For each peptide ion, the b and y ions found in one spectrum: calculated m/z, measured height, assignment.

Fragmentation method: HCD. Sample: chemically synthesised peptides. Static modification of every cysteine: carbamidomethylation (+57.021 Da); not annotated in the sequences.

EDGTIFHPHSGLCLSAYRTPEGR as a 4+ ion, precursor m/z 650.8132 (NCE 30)
```
m/z: 175.119 I: 20 ann: y1
m/z: 232.140 I: 140 ann: y2
m/z: 245.077 I: 50 ann: b2
m/z: 302.098 I: 10 ann: b3
m/z: 403.146 I: 20 ann: b4
m/z: 458.236 I: 20 ann: y4
m/z: 475.246 I: 20 ann: y8(2+)
m/z: 518.762 I: 90 ann: y9(2+)
m/z: 559.283 I: 30 ann: y5
m/z: 568.614 I: 100 ann: y15(3+)
m/z: 575.304 I: 90 ann: y10(2+)
m/z: 600.965 I: 350 ann: y16(3+)
m/z: 646.307 I: 330 ann: b12(2+)
m/z: 646.651 I: 120 ann: y17(3+)
m/z: 655.320 I: 180 ann: y11(2+)
m/z: 681.323 I: 20 ann: b18(3+)
m/z: 695.674 I: 310 ann: y18(3+)
m/z: 711.862 I: 40 ann: y12(2+)
m/z: 733.369 I: 250 ann: y19(3+)
m/z: 740.372 I: 160 ann: y13(2+)
m/z: 767.052 I: 80 ann: y20(3+)
m/z: 783.888 I: 340 ann: y14(2+)
m/z: 786.059 I: 270 ann: y21(3+)
m/z: 824.401 I: 120 ann: y22(3+)
m/z: 852.418 I: 160 ann: y15(2+)
m/z: 900.944 I: 1000 ann: y16(2+)
m/z: 969.474 I: 40 ann: y17(2+)
m/z: 1043.008 I: 20 ann: y18(2+)
```

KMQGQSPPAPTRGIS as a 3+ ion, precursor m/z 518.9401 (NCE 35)
```
m/z: 106.050 I: 60 ann: y1
m/z: 260.143 I: 20 ann: b2
m/z: 287.144 I: 30 ann: b5(2+)
m/z: 315.682 I: 240 ann: y6(2+)
m/z: 330.660 I: 80 ann: b6(2+)
m/z: 379.187 I: 110 ann: b7(2+)
m/z: 388.201 I: 40 ann: b3
m/z: 399.727 I: 120 ann: y8(2+)
m/z: 427.713 I: 30 ann: b8(2+)
m/z: 432.257 I: 10 ann: y4
m/z: 445.223 I: 20 ann: b4
m/z: 448.253 I: 530 ann: y9(2+)
m/z: 533.304 I: 60 ann: y5
m/z: 573.281 I: 90 ann: b5
m/z: 584.309 I: 20 ann: y12(2+)
m/z: 630.357 I: 1000 ann: y6
m/z: 660.313 I: 580 ann: b6
m/z: 668.843 I: 10 ann: b13(2+)
m/z: 701.394 I: 240 ann: y7
m/z: 757.366 I: 20 ann: b7
m/z: 798.447 I: 780 ann: y8
m/z: 895.500 I: 60 ann: y9
m/z: 925.456 I: 40 ann: b9
```

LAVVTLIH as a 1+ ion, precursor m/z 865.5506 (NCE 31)
```
m/z: 156.077 I: 1000 ann: y1
m/z: 185.128 I: 256 ann: b2
m/z: 269.161 I: 890 ann: y2
m/z: 284.197 I: 695 ann: b3
m/z: 382.245 I: 329 ann: y3
m/z: 383.265 I: 207 ann: b4
m/z: 483.293 I: 463 ann: y4
m/z: 484.313 I: 915 ann: b5
m/z: 597.397 I: 659 ann: b6
```

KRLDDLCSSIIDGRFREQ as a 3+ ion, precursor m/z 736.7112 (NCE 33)
```
m/z: 147.076 I: 330 ann: y1
m/z: 285.203 I: 20 ann: b2
m/z: 396.709 I: 250 ann: y6(2+)
m/z: 432.220 I: 10 ann: y3
m/z: 454.223 I: 10 ann: y7(2+)
m/z: 513.314 I: 20 ann: b4
m/z: 538.264 I: 20 ann: b9(2+)
m/z: 594.806 I: 10 ann: b10(2+)
m/z: 628.341 I: 60 ann: b5
m/z: 651.348 I: 20 ann: b11(2+)
m/z: 734.354 I: 30 ann: y12(2+)
m/z: 737.372 I: 1000 ann: b13(2+)
m/z: 741.425 I: 10 ann: b6
m/z: 790.896 I: 90 ann: y13(2+)
m/z: 792.411 I: 20 ann: y6
m/z: 815.422 I: 20 ann: b14(2+)
m/z: 848.410 I: 40 ann: y14(2+)
m/z: 962.465 I: 20 ann: y16(2+)
m/z: 1031.529 I: 20 ann: b17(2+)
m/z: 1416.715 I: 20 ann: b12
```

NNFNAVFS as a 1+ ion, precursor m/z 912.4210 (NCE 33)
```
m/z: 229.093 I: 710 ann: b2
m/z: 376.162 I: 710 ann: b3
m/z: 490.204 I: 280 ann: b4
m/z: 561.242 I: 1000 ann: b5
m/z: 660.310 I: 150 ann: b6
```

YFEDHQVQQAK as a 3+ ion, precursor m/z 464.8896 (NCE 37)
```
m/z: 147.113 I: 1000 ann: y1
m/z: 218.150 I: 850 ann: y2
m/z: 311.139 I: 150 ann: b2
m/z: 346.208 I: 370 ann: y3
m/z: 410.667 I: 20 ann: b6(2+)
m/z: 419.730 I: 700 ann: y7(2+)
m/z: 474.267 I: 380 ann: y4
m/z: 477.244 I: 300 ann: y8(2+)
m/z: 541.765 I: 180 ann: y9(2+)
m/z: 573.336 I: 660 ann: y5
m/z: 615.299 I: 270 ann: y10(2+)
m/z: 692.267 I: 20 ann: b5
m/z: 701.394 I: 450 ann: y6
m/z: 820.326 I: 50 ann: b6
m/z: 838.453 I: 130 ann: y7
m/z: 919.394 I: 40 ann: b7
m/z: 953.480 I: 120 ann: y8
m/z: 1082.522 I: 20 ann: y9
```

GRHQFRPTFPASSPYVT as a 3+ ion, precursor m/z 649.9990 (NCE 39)
```
m/z: 110.071 I: 110 ann: immonium H
m/z: 120.066 I: 320 ann: y1
m/z: 214.130 I: 200 ann: b2
m/z: 219.134 I: 180 ann: y2
m/z: 351.189 I: 60 ann: b3
m/z: 391.712 I: 50 ann: b6(2+)
m/z: 440.238 I: 10 ann: b7(2+)
m/z: 479.247 I: 60 ann: b4
m/z: 490.762 I: 110 ann: b8(2+)
m/z: 564.297 I: 1000 ann: b9(2+)
m/z: 612.823 I: 70 ann: b10(2+)
m/z: 626.316 I: 70 ann: b5
m/z: 648.341 I: 250 ann: b11(2+)
m/z: 691.857 I: 230 ann: b12(2+)
m/z: 735.373 I: 420 ann: y13(2+)
m/z: 782.417 I: 40 ann: b6
m/z: 783.900 I: 130 ann: b14(2+)
m/z: 865.432 I: 160 ann: b15(2+)
m/z: 1295.676 I: 10 ann: b11
```

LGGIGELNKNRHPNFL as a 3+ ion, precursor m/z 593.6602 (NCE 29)
```
m/z: 132.102 I: 20 ann: y1
m/z: 171.113 I: 150 ann: b2
m/z: 228.134 I: 150 ann: b3
m/z: 279.170 I: 30 ann: y2
m/z: 341.218 I: 20 ann: b4
m/z: 490.266 I: 130 ann: y4
m/z: 513.286 I: 10 ann: y8(2+)
m/z: 570.307 I: 30 ann: y9(2+)
m/z: 626.849 I: 50 ann: y10(2+)
m/z: 645.357 I: 40 ann: b12(2+)
m/z: 691.370 I: 40 ann: y11(2+)
m/z: 719.881 I: 620 ann: y12(2+)
m/z: 750.905 I: 40 ann: b14(2+)
m/z: 754.409 I: 40 ann: b8
m/z: 776.423 I: 90 ann: y13(2+)
m/z: 783.426 I: 20 ann: y6
m/z: 804.934 I: 360 ann: y14(2+)
m/z: 824.439 I: 50 ann: b15(2+)
m/z: 833.445 I: 1000 ann: y15(2+)
m/z: 897.469 I: 30 ann: y7
m/z: 1025.564 I: 20 ann: y8
m/z: 1139.607 I: 20 ann: y9
```

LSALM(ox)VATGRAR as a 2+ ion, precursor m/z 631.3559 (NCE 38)
```
m/z: 175.119 I: 400 ann: y1
m/z: 201.123 I: 220 ann: b2
m/z: 246.156 I: 50 ann: y2
m/z: 272.160 I: 350 ann: b3
m/z: 365.720 I: 110 ann: y7(2+)
m/z: 385.245 I: 80 ann: b4
m/z: 459.279 I: 90 ann: y4
m/z: 495.779 I: 50 ann: y9(2+)
m/z: 531.298 I: 40 ann: y10(2+)
m/z: 544.300 I: 60 ann: b11(2+)
m/z: 560.326 I: 90 ann: y5
m/z: 631.363 I: 1000 ann: y6
m/z: 730.432 I: 260 ann: y7
m/z: 860.455 I: 80 ann: b9
m/z: 877.467 I: 50 ann: y8
```

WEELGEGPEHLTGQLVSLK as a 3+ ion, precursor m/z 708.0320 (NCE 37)
```
m/z: 147.113 I: 730 ann: y1
m/z: 260.197 I: 410 ann: y2
m/z: 316.129 I: 640 ann: b2
m/z: 347.229 I: 1000 ann: y3
m/z: 445.172 I: 280 ann: b3
m/z: 446.297 I: 330 ann: y4
m/z: 548.330 I: 150 ann: y10(2+)
m/z: 558.256 I: 30 ann: b4
m/z: 559.381 I: 130 ann: y5
m/z: 689.888 I: 320 ann: y13(2+)
m/z: 744.461 I: 260 ann: y7
m/z: 754.409 I: 60 ann: y14(2+)
m/z: 782.920 I: 370 ann: y15(2+)
m/z: 839.462 I: 140 ann: y16(2+)
m/z: 845.509 I: 550 ann: y8
m/z: 903.983 I: 90 ann: y17(2+)
m/z: 958.593 I: 310 ann: y9
m/z: 968.505 I: 80 ann: y18(2+)
m/z: 1095.652 I: 180 ann: y10
m/z: 1321.747 I: 70 ann: y12
m/z: 1564.833 I: 40 ann: y15
```

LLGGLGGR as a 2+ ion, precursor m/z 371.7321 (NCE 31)
```
m/z: 175.119 I: 60 ann: y1
m/z: 227.175 I: 60 ann: b2
m/z: 289.162 I: 60 ann: y3
m/z: 402.246 I: 20 ann: y4
m/z: 459.267 I: 70 ann: y5
m/z: 516.289 I: 1000 ann: y6
m/z: 629.373 I: 200 ann: y7
```

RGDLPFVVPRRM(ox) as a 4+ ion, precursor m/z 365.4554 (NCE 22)
```
m/z: 270.150 I: 40 ann: b5(2+)
m/z: 288.158 I: 20 ann: y4(2+)
m/z: 329.157 I: 990 ann: b3
m/z: 337.692 I: 50 ann: y5(2+)
m/z: 339.860 I: 750 ann: y8(3+)
m/z: 387.226 I: 480 ann: y6(2+)
m/z: 442.241 I: 970 ann: b4
m/z: 460.760 I: 1000 ann: y7(2+)
m/z: 509.287 I: 970 ann: y8(2+)
m/z: 686.362 I: 20 ann: b6
```

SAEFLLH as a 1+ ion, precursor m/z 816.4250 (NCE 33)
```
m/z: 156.077 I: 1000 ann: y1
m/z: 159.076 I: 220 ann: b2
m/z: 269.161 I: 610 ann: y2
m/z: 288.119 I: 680 ann: b3
m/z: 382.245 I: 210 ann: y3
m/z: 435.187 I: 610 ann: b4
m/z: 548.271 I: 460 ann: b5
```

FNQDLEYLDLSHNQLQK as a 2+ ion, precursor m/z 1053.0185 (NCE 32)
```
m/z: 147.113 I: 160 ann: y1
m/z: 262.119 I: 820 ann: b2
m/z: 275.171 I: 290 ann: y2
m/z: 388.255 I: 270 ann: y3
m/z: 390.177 I: 350 ann: b3
m/z: 505.204 I: 850 ann: b4
m/z: 516.314 I: 190 ann: y4
m/z: 598.325 I: 30 ann: y10(2+)
m/z: 618.288 I: 240 ann: b5
m/z: 630.357 I: 630 ann: y5
m/z: 679.857 I: 80 ann: y11(2+)
m/z: 747.331 I: 270 ann: b6
m/z: 767.416 I: 560 ann: y6
m/z: 800.920 I: 80 ann: y13(2+)
m/z: 854.448 I: 850 ann: y7
m/z: 858.434 I: 100 ann: y14(2+)
m/z: 859.394 I: 80 ann: b14(2+)
m/z: 910.394 I: 100 ann: b7
m/z: 922.463 I: 110 ann: y15(2+)
m/z: 967.532 I: 710 ann: y8
m/z: 979.484 I: 70 ann: y16(2+)
m/z: 979.966 I: 40 ann: b16(2+)
m/z: 1023.478 I: 50 ann: b8
m/z: 1082.559 I: 1000 ann: y9
m/z: 1138.505 I: 30 ann: b9
m/z: 1195.643 I: 800 ann: y10
m/z: 1251.589 I: 20 ann: b10
m/z: 1358.706 I: 860 ann: y11
m/z: 1487.749 I: 510 ann: y12
m/z: 1589.723 I: 50 ann: b13
m/z: 1600.833 I: 200 ann: y13
m/z: 1715.860 I: 140 ann: y14
m/z: 1717.782 I: 100 ann: b14
```